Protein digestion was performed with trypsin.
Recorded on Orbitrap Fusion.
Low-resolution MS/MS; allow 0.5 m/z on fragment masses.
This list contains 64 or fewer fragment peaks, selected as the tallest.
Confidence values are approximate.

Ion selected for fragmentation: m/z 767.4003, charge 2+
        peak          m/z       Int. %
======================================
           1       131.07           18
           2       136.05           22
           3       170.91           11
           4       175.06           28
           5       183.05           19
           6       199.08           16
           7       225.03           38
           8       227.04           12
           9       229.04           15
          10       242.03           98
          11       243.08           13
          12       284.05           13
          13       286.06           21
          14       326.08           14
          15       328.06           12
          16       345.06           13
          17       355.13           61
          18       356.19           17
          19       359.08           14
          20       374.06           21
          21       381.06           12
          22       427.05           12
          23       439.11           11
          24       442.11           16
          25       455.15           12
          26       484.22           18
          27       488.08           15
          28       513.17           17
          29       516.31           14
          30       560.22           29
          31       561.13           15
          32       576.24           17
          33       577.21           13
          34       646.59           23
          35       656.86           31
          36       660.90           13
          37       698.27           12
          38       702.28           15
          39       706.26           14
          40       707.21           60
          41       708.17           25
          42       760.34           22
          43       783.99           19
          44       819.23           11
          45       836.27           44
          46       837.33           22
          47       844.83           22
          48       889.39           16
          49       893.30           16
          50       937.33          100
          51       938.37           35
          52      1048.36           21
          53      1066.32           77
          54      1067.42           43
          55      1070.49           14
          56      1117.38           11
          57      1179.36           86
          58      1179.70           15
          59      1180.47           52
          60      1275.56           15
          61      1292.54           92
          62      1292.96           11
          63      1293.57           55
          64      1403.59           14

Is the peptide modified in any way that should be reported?
None to report.

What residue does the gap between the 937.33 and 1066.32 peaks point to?
Here the gap is 128.99, a match for glutamate (E) with its residue mass of 129.04.

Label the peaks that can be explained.
175.06,y1
374.06,y3
560.22,y5
707.21,y6
836.27,y7
937.33,y8
1066.32,y9
1179.36,y10
1292.54,y11
242.03,b2
355.13,b3
698.27,b6
286.06,y2-17
819.23,y7-17
1048.36,y9-18
1275.56,y11-17
1403.59,y12-17
225.03,b2-17
356.19,b3 iso1
708.17,y6 iso1
837.33,y7 iso1
938.37,y8 iso1
1067.42,y9 iso1

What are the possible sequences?
IQLLETEFGEAQR (confidence 99%)